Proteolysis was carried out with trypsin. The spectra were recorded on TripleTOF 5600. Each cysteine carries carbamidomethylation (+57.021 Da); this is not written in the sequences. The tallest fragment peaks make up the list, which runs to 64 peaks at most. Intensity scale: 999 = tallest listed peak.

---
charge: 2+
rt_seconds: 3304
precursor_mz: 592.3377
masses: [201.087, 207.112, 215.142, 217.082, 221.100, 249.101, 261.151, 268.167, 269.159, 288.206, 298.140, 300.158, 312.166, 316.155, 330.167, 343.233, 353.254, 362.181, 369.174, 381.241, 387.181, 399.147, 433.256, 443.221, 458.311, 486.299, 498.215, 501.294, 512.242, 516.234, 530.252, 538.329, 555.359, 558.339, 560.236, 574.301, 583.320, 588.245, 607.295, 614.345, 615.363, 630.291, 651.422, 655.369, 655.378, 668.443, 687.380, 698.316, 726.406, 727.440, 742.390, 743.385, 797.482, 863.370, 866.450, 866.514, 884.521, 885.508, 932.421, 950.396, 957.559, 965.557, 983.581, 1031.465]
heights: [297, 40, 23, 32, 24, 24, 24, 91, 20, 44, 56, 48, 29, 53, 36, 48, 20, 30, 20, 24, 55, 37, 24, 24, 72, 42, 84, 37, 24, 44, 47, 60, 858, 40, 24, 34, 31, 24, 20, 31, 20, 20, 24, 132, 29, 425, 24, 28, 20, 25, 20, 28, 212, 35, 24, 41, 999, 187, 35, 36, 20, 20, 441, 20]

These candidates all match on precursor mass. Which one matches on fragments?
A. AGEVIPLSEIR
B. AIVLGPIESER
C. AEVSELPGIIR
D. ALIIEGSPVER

AEVSELPGIIR, choice C.

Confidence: 99%
Peak annotations: b2 at 201.087 | int SE at 217.082 | int LPG at 268.167 | y2 at 288.206 | b3 at 300.158 | int SEL at 330.167 | b4-18 at 369.174 | b4 at 387.181 | y4 at 458.311 | b5-18 at 498.215 | b5 at 516.234 | y5-17 at 538.329 | y5 at 555.359 | y6-17 at 651.422 | y6 at 668.443 | y7 at 797.482 | y8-18 at 866.514 | y8 at 884.521 | y9 at 983.581